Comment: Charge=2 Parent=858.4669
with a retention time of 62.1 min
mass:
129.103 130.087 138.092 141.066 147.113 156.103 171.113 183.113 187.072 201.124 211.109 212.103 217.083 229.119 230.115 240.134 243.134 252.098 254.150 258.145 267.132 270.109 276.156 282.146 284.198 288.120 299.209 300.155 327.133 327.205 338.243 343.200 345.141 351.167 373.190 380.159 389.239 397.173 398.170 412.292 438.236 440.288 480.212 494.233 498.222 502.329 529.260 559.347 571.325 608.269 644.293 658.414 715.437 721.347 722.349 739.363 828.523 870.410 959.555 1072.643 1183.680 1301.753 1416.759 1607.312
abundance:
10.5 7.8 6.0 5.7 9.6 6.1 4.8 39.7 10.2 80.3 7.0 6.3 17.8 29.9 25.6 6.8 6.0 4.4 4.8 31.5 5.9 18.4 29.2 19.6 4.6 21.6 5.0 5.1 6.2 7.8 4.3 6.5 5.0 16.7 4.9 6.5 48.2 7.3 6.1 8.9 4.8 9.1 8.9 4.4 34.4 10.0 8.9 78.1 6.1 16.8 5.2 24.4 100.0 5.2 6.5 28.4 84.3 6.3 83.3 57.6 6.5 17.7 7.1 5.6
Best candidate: EVADTQLMLGVGLIEK
Confidence: near certain, 99%
Elemental formula: C75H130N18O25S; Monoisotopic mass: 1714.9175 Da; Precursor neutral mass: 1714.919 Da
Peaks accounted for:
ion	m/z
y(1)-H2O	129.103
y(1)-NH3	130.087
y(1)	147.113
internal VA	171.113
internal AD	187.072
a(2)	201.124
b(2)-H2O	211.109
internal TQ-H2O	212.103
internal DT	217.083
b(2)	229.119
internal TQ	230.115
internal IE	243.134
y(2)-H2O	258.145
internal ADT-H2O	270.109
y(2)	276.156
b(3)-H2O	282.146
internal GLI	284.198
internal ADT	288.120
b(3)	300.155
internal DTQ-H2O	327.133
internal LGVG	327.205
internal TQL	343.200
internal DTQ	345.141
internal QLM	373.190
y(3)	389.239
b(4)-H2O	397.173
b(5)-H2O	498.222
y(4)	502.329
y(5)	559.347
b(6)	644.293
y(6)	658.414
y(7)	715.437
b(7)-H2O	739.363
y(8)	828.523
b(8)-H2O	870.410
y(9)	959.555
y(10)	1072.643
y(11)-NH3	1183.680
y(12)	1301.753

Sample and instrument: Taxonomy: Homo sapiens. MS2 fragmentation method: HCD.